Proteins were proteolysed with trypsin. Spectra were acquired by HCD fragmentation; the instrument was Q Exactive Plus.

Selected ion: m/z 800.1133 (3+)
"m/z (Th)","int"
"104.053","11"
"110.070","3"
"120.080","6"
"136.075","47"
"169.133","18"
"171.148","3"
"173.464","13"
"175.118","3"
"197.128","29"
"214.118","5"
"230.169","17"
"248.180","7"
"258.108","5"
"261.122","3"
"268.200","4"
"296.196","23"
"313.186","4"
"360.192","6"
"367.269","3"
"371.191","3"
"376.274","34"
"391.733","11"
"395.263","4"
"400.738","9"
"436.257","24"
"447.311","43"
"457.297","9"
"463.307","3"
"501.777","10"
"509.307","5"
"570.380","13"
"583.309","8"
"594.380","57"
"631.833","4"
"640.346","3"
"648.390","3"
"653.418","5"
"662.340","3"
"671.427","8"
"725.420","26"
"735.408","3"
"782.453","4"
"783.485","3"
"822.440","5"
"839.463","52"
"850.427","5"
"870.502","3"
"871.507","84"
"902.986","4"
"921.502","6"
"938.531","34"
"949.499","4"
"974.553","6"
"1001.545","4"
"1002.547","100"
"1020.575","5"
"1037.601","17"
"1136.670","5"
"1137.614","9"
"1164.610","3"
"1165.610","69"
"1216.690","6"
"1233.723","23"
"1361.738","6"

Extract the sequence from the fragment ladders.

The precursor sits at m/z 800.1133 with charge 3+, so the neutral mass is 2397.318 Da.

We read the y series from the C-terminus, starting from water plus a proton (19.018):
y1 376.274: +357.256 = K(+229.16)
y2 447.311: +71.037 = A
y3 594.380: +147.069 = F
y4 725.420: +131.040 = M
y5 839.463: +114.043 = N
y6 938.531: +99.068 = V
y7 1037.601: +99.070 = V
y8 1136.670: +99.069 = V
y9 1233.723: +97.053 = P
From the end of the y ladder to the whole peptide (MH+): 1164.60 = residues left unassigned

b series, N-terminal end first, starting from the mass of a proton (1.007):
b2 457.297: +456.290 = a gap that fits A + R, or L/I + N, or Q + V, after taking off the terminal +229.16 (order open)
b3 570.380: +113.083 = L/I
b4 671.427: +101.047 = T
b6 871.507: +200.080 = a gap that fits A + E (order open)
b7 1002.547: +131.040 = M
b8 1165.610: +163.063 = Y
b10 1361.738: +196.128 = a gap that fits P + V (order open)

These singly charged ions give only part of the sequence: <gap 456.290>LT<gap 200.080>MYPVVVNMFAK[TMT6plex]. L stands for leucine or isoleucine, which have the same mass.

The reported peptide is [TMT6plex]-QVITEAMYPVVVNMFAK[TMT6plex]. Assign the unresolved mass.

The gap of 456.290 is [TMT6plex]-QV, calculated 456.290.
The gap of 200.080 is EA, calculated 200.080.
Its calculated mass is 2397.321 Da, and the precursor gives 2397.318.

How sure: near certain, 99%
Fragment assignments: 104.053 = imm M | 120.080 = imm F | 136.075 = imm Y | 169.133 = PV-CO internal | 197.128 = PV internal | 214.118 = VN internal | 230.169 = tag ion | 261.122 = YP internal | 296.196 = PVV internal | 313.186 = VVN internal | 360.192 = YPV internal | 376.274 = y1 | 395.263 = PVVV internal | 447.311 = y2 | 457.297 = b2 | 509.307 = PVVVN internal | 570.380 = b3 | 594.380 = y3 | 640.346 = PVVVNM internal | 653.418 = b4-H2O | 671.427 = b4 | 725.420 = y4 | 782.453 = b5-H2O | 822.440 = y5-NH3 | 839.463 = y5 | 871.507 = b6 | 921.502 = y6-NH3 | 938.531 = y6 | 974.553 = a7 | 1002.547 = b7 | 1020.575 = y7-NH3 | 1037.601 = y7 | 1136.670 = y8 | 1137.614 = a8 | 1165.610 = b8 | 1216.690 = y9-NH3 | 1233.723 = y9 | 1361.738 = b10